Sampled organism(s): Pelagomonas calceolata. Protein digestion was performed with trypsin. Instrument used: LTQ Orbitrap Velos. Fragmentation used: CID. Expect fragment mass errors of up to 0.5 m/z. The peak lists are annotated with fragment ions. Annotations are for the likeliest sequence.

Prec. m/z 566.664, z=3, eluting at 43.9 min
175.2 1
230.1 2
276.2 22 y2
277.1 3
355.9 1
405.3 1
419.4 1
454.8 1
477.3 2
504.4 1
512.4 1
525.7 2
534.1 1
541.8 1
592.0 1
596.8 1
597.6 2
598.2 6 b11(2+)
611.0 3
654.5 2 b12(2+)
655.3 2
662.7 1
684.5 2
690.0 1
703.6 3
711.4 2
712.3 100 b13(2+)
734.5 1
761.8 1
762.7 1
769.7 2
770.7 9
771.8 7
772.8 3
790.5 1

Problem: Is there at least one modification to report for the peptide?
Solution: Yes, it has a TMT 6/10/11-plex tag on the N-terminus.

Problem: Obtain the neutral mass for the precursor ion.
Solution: Computed: 1696.970 Da. Method: (m/z − 1.00728) × 3.

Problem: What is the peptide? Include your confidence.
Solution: [TMT6plex]-GRVPVVAGTGAIDTR
Probability: 95%

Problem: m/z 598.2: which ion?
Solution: Ion b11(2+) is the peak at m/z 598.2: the first 11 residues (GRVPVVAGTGA), charge 2+.

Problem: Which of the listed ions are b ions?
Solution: b11, b12 and b13.

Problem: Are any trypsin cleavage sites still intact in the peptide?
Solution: The count is 1, after R2.

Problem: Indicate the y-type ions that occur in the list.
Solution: y2.